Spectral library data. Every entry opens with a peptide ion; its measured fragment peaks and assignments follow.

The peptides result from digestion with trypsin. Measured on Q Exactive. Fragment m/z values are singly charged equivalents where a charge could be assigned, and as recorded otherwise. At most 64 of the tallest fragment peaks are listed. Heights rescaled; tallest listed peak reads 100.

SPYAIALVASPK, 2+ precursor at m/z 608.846
{101.071, 19}, {102.055, 11}
{110.071, 21}, {120.081, 34}
{129.102, 48} (y1-H2O+), {130.086, 21} (y1-NH3+)
{136.075, 90} (immonium Y), {143.118, 10}
{147.112, 39} (y1+), {157.097, 37} (a2+)
{157.133, 10}, {159.076, 8}
{161.092, 13}, {169.097, 24}
{173.128, 14}, {175.118, 10}
{185.092, 33} (b2+), {185.128, 15}
{187.107, 33}, {187.144, 46}
{189.086, 13}, {197.128, 13}
{201.123, 9}, {207.112, 14}
{215.102, 34}, {215.137, 22}
{226.154, 18} (y2-H2O+), {233.128, 15}
{235.107, 10}, {242.150, 12}
{243.134, 12}, {244.165, 90} (y2+)
{258.144, 19} (int. VAS), {261.123, 10}
{274.104, 9}, {276.155, 10}
{284.160, 14}, {330.145, 16} (b3-H2O+)
{330.263, 100}, {331.196, 18} (y3+)
{332.165, 15}, {337.150, 7}
{343.196, 10}, {348.154, 25} (b3+)
{369.179, 7}, {389.238, 12}
{419.189, 19} (b4+), {488.285, 45}
{490.287, 28}, {587.352, 8}
{603.374, 19}, {614.378, 8}
{658.388, 11}, {685.420, 30} (y7+)
{714.399, 11}, {731.433, 12}
{767.438, 7}, {798.507, 21} (y8+)
{844.516, 18}, {869.545, 28} (y9+)
{915.481, 9}, {1002.580, 16}
{1032.607, 15} (y10+), {1117.606, 11}
Est. probability: 90%